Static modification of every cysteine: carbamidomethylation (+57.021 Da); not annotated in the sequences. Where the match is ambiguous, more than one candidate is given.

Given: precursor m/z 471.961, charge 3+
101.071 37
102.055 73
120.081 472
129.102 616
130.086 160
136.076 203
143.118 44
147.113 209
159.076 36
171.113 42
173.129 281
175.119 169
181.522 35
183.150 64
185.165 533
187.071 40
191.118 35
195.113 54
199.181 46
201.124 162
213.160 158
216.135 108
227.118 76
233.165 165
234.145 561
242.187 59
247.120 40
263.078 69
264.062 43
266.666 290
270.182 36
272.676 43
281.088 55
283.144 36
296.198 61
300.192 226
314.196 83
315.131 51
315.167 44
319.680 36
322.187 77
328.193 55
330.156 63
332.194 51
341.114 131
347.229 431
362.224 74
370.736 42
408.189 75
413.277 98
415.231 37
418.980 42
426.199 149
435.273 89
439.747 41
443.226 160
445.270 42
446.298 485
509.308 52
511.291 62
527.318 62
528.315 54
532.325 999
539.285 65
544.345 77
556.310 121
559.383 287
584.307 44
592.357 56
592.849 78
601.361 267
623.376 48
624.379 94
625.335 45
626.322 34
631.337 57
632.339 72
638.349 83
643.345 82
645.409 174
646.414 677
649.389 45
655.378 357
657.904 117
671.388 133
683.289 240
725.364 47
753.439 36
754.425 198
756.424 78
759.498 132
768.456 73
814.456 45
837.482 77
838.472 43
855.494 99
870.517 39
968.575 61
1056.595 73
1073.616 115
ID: VIKGEQLSIVLSK
Confidence in the match: confident
Mods: none; Formula: C64H116N16O19; Calculated mass: 1412.8603 Da; Bonds covered: 11 of 12; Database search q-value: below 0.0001; Taxon: Pisum sativum; Precursor neutral mass: 1412.861 Da; Residues the ladder does not order: G4-E5
Assigned peaks:
- 147.113: y1
- 234.145: y2
- 347.229: y3
- 446.298: y4
- 559.383: y5
- 646.414: y6
- 759.498: y7
- 1073.616: y10
- 601.361: y11^2+
- 657.904: y12^2+
- 213.160: b2
- 527.318: b5
- 655.378: b6
- 328.193: b6^2+
- 768.456: b7
- 855.494: b8
- 968.575: b9
- 129.102: y1-H2O
- 130.086: y1-NH3
- 216.135: y2-H2O
- 435.273: y8-H2O^2+
- 1056.595: y10-NH3
- 592.357: y11-H2O^2+
- 592.849: y11-NH3^2+
- 649.389: y12-NH3^2+
- 509.308: b5-H2O
- 638.349: b6-NH3
- 319.680: b6-NH3^2+
- 837.482: b8-H2O
- 838.472: b8-NH3
- 185.165: a2
- 159.076: int. GE-CO
- 173.129: int. LS-CO
- 187.071: int. GE
- 201.124: int. LS
- 242.187: int. IK
- 300.192: int. SIV
- 315.131: int. GEQ
- 315.167: int. KGE
- 413.277: int. LSIV
- 443.226: int. KGEQ
- 101.071: imm Q
- 102.055: imm E

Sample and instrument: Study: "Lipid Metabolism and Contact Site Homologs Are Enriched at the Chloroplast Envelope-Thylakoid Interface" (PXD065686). Species of origin: Lathyrus oleraceus. Recorded for this sample: material: chloroplast membrane fraction; extract: sucrose gradient membrane fraction, in-gel tryptic digest. Cleaved with trypsin. The peptides were measured on Orbitrap Eclipse.